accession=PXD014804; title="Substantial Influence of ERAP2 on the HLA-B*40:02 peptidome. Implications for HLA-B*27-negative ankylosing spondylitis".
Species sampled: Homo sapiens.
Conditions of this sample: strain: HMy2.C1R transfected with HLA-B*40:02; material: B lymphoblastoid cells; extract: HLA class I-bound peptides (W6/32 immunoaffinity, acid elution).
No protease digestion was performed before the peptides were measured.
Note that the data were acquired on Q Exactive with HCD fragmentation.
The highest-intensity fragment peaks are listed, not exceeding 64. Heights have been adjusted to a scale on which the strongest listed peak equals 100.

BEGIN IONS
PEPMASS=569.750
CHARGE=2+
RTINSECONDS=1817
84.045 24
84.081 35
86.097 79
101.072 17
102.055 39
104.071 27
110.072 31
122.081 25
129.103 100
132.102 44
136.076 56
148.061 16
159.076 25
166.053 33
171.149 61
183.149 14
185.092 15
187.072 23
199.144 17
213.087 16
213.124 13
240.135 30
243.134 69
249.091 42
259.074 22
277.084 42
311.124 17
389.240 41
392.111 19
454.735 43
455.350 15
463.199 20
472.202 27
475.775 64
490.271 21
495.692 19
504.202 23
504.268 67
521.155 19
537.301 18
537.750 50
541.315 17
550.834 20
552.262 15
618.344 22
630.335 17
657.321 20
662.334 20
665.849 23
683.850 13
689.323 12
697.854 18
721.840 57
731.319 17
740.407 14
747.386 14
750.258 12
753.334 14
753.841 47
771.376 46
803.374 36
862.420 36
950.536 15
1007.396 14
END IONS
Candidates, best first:
1. M[Oxidation]EDETQKEL: secure, 99%
PTMs: oxidation on M1 | Share of listed intensity explained: 37% | Bonds covered: 5 of 8 | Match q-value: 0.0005 | From protein: Phosphatidylinositol transfer protein beta isoform (PITPNB, P48739) | Protein positions: 246-254 | Residues whose order the peaks leave open: M1-E2, T5-Q6, K7-E8
Peak labels: 132.102 -> y1, 389.240 -> y3, 618.344 -> y5, 747.386 -> y6, 862.420 -> y7, 277.084 -> b2, 392.111 -> b3, 521.155 -> b4, 750.258 -> b6, 1007.396 -> b8, 504.202 -> b8++, 243.134 -> y2-H2O, 213.087 -> b2-CH4SO, 259.074 -> b2-H2O, 495.692 -> b8-NH3++, 249.091 -> a2, 537.750 -> parent-CH4SO++, 84.045 -> imm. E-H2O, 84.081 -> imm. K-NH3, 86.097 -> imm. L/I, 101.072 -> imm. Q, 102.055 -> imm. E